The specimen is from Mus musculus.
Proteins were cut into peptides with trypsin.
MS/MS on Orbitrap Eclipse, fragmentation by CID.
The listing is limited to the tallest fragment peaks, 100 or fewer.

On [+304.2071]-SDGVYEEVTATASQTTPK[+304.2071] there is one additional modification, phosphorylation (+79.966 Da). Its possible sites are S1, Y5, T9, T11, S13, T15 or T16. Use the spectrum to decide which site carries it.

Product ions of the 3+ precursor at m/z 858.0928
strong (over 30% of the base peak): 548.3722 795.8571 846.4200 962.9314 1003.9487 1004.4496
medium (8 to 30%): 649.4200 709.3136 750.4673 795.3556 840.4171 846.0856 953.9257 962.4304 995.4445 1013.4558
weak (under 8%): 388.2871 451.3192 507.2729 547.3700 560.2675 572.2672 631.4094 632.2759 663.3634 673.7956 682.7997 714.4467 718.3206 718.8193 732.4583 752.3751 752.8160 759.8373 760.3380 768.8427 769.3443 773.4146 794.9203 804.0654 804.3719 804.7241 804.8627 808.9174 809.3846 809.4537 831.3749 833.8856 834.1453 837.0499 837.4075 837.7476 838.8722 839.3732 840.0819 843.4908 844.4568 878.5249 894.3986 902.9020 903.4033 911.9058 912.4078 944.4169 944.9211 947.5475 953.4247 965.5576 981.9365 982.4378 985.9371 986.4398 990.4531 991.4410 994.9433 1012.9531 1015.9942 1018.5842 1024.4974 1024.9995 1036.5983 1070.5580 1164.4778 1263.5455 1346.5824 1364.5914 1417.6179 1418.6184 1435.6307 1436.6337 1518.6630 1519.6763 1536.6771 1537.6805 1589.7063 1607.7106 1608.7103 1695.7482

The modified site is Y5, giving [+304.2071]-SDGVY[+79.9663]EEVTATASQTTPK[+304.2071]. For b2 at 507.2729 and b4 at 663.3634, Y5 gives a match and placement on S1 gives none. Fits Y5, not T9: b7 at 1164.4778 and b8 at 1263.5455. For b7 at 1164.4778, b8 at 1263.5455 and b10 at 1435.6307, Y5 gives a match and placement on T11 gives none.

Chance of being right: 99%
Assigned peaks: 451.3192: y1 | 507.2729: b2 | 548.3722: y2 | 631.4094: y3-H2O | 649.4200: y3 | 663.3634: b4 | 732.4583: y4-H2O | 750.4673: y4 | 878.5249: y5 | 947.5475: y6-H2O | 965.5576: y6 | 1018.5842: y7-H2O | 1024.4974: y16-H2O++ | 1024.9995: y16-NH3++ | 1036.5983: y7 | 1164.4778: b7 | 1263.5455: b8 | 1346.5824: b9-H2O | 1364.5914: b9 | 1417.6179: b10-H2O | 1418.6184: b10-H2O isotope | 1435.6307: b10 | 1436.6337: b10 isotope | 1518.6630: b11-H2O | 1519.6763: b11-H2O isotope | 1536.6771: b11 | 1537.6805: b11 isotope | 1589.7063: b12-H2O | 1607.7106: b12 | 1608.7103: b12 isotope